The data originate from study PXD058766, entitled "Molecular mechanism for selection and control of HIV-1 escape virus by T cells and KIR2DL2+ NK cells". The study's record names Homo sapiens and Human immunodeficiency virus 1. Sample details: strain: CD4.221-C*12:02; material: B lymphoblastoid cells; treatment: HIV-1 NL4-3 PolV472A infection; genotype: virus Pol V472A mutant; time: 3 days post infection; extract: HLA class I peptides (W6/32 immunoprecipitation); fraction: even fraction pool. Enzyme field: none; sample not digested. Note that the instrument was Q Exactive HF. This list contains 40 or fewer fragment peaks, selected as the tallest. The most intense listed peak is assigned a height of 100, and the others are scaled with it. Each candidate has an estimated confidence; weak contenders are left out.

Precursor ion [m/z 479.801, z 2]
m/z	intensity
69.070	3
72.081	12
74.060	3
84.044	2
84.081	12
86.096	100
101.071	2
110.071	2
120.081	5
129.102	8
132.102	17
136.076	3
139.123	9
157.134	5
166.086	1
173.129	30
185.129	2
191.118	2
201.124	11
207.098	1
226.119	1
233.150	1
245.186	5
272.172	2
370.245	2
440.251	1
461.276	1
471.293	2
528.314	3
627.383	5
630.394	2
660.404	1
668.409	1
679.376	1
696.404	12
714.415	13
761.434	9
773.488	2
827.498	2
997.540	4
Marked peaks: {"132.10": "y1 +L", "245.19": "y2 +I", "370.25": "b3 +KQI", "471.29": "b4 +T", "528.31": "b5 +G", "627.38": "b6 +V", "714.42": "b7 +S", "827.50": "b8 +I", "696.40": "b7-H2O", "173.13": "int(SI-CO)", "201.12": "int(SI)", "72.08": "immonium V", "74.06": "immonium T", "84.04": "immonium Q-NH3", "84.08": "immonium K-NH3", "86.10": "immonium L/I", "101.07": "immonium Q"}
Assignment: KQITGVSIL
ID confidence: secure
Formula: C43H79N11O13 | Explained intensity: 77% | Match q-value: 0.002 | Source protein: Uridine-cytidine kinase-like 1 (UCKL1, Q9NWZ5) | Position in protein: 392-400 | Precursor neutral mass: 957.587 Da